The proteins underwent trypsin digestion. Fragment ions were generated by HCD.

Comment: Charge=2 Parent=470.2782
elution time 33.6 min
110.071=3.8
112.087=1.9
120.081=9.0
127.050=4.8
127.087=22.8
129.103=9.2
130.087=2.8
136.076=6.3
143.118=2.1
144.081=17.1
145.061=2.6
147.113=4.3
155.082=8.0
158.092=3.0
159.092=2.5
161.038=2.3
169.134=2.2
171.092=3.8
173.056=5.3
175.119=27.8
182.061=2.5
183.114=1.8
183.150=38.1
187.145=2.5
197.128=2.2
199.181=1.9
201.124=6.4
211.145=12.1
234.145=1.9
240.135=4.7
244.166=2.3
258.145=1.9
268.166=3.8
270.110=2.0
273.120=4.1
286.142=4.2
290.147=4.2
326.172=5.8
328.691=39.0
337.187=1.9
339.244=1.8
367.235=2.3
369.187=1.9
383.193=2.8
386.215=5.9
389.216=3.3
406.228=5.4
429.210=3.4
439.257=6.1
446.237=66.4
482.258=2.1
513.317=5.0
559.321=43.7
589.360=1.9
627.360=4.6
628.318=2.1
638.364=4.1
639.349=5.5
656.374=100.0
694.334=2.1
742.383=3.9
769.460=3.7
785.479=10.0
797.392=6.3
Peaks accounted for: {"147.113": "y1 +K", "234.145": "y2 +S", "589.360": "y5 +ELL", "785.479": "y7 +PV", "155.082": "b2 +GP", "129.103": "y1-H2O", "130.087": "y1-NH3", "127.087": "a2"}
Peptide call: GPPVELLSK (probable, 90%)
Modified residues: none
Formula: C43H74N10O13
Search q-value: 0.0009
Order taken from the database: G1-P2, P3-V4, E5-L7
Likely co-fragmented peptide: GDLPIGVDR (2+, m/z 471.26): b2 173.056, y1 175.119, b3 286.142, y2 290.147, b4 383.193, y3 389.216, y4 446.237, y5 559.321, y6 656.374, y7 769.460